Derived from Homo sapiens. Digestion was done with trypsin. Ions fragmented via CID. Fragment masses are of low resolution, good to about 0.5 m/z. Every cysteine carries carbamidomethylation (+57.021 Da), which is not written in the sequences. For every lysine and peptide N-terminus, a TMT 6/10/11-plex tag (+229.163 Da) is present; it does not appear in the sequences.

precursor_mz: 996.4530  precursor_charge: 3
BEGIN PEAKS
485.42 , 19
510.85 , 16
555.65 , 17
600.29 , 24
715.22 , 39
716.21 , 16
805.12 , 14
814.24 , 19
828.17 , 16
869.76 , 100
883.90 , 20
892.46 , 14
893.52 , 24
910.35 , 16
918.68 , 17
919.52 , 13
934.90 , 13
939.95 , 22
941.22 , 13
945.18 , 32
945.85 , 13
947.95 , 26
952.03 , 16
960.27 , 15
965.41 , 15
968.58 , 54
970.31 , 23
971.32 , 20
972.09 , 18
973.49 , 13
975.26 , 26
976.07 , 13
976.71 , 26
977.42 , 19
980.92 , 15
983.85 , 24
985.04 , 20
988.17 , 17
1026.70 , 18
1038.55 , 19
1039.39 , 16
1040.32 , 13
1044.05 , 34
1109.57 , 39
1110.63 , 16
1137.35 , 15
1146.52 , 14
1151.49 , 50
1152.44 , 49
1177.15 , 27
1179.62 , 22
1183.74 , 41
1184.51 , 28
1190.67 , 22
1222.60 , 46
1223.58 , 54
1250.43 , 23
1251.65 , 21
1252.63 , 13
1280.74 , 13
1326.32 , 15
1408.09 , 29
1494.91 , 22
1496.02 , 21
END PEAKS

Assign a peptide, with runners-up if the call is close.
1. CIGDESFALGSQNEVYCLDDFYR - 0.99

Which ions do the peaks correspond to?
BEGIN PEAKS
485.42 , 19 unknown
510.85 , 16 unknown
555.65 , 17 unknown
600.29 , 24 y4
715.22 , 39 y5
716.21 , 16 y5 13C
805.12 , 14 b13²⁺
814.24 , 19 unknown
828.17 , 16 unknown
869.76 , 100 b14²⁺
883.90 , 20 unknown
892.46 , 14 unknown
893.52 , 24 unknown
910.35 , 16 unknown
918.68 , 17 unknown
919.52 , 13 unknown
934.90 , 13 unknown
939.95 , 22 y15²⁺
941.22 , 13 unknown
945.18 , 32 unknown
945.85 , 13 unknown
947.95 , 26 unknown
952.03 , 16 unknown
960.27 , 15 unknown
965.41 , 15 unknown
968.58 , 54 unknown
970.31 , 23 unknown
971.32 , 20 unknown
972.09 , 18 unknown
973.49 , 13 unknown
975.26 , 26 unknown
976.07 , 13 unknown
976.71 , 26 unknown
977.42 , 19 unknown
980.92 , 15 unknown
983.85 , 24 unknown
985.04 , 20 unknown
988.17 , 17 unknown
1026.70 , 18 unknown
1038.55 , 19 b7
1039.39 , 16 b7 13C
1040.32 , 13 unknown
1044.05 , 34 unknown
1109.57 , 39 b8
1110.63 , 16 b8 13C
1137.35 , 15 b18²⁺
1146.52 , 14 unknown
1151.49 , 50 y8
1152.44 , 49 unknown
1177.15 , 27 unknown
1179.62 , 22 unknown
1183.74 , 41 unknown
1184.51 , 28 unknown
1190.67 , 22 unknown
1222.60 , 46 b9
1223.58 , 54 unknown
1250.43 , 23 y9
1251.65 , 21 unknown
1252.63 , 13 unknown
1280.74 , 13 unknown
1326.32 , 15 unknown
1408.09 , 29 unknown
1494.91 , 22 unknown
1496.02 , 21 unknown
END PEAKS

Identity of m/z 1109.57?
The ion at m/z 1109.57 is b8, corresponding to the first 8 residues (CIGDESFA), charge 1+.